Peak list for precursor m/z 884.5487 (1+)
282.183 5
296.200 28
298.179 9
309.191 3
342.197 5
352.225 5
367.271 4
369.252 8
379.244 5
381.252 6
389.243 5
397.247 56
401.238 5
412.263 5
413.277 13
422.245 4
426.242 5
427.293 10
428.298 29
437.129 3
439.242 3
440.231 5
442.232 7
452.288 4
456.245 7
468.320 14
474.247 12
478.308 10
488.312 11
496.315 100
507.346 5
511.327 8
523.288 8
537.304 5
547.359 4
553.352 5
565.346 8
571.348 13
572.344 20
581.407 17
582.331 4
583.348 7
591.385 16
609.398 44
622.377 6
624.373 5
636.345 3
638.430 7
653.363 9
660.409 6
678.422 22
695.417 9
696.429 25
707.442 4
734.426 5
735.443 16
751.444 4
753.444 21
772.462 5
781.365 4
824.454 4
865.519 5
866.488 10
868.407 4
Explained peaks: 389.243 = y4, 488.312 = y5 +V, 298.179 = b3 +TPV, 397.247 = b4 +V, 496.315 = b5 +V, 609.398 = b6 +L, 696.429 = b7 +S, 753.444 = b8 +G, 379.244 = b4-H2O, 478.308 = b5-H2O, 591.385 = b6-H2O, 678.422 = b7-H2O, 735.443 = b8-H2O, 369.252 = a4, 468.320 = a5, 581.407 = a6, 296.200 = int(PVV)
Interpretation: TPVVVLSGL
Estimated confidence: very high, 99%
Alternatives: none close
Mods: none; Formula: C41H73N9O12; Theoretical neutral mass: 883.5379 Da; Mass error: +4.0 ppm; Backbone bonds with an ion: 6 of 8; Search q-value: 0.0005; Taxon: Homo sapiens; Residues the ladder does not order: T1-V3

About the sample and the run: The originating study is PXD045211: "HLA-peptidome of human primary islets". The biological source of the sample is Homo sapiens. The sample: material: pancreatic islets; clinical group: non-diabetic donor; treatment: none (untreated); extract: HLA class I-bound peptides (W6/32 immunoprecipitation). Which protease was used? None; the peptides were measured undigested. The data come from timsTOF SCP.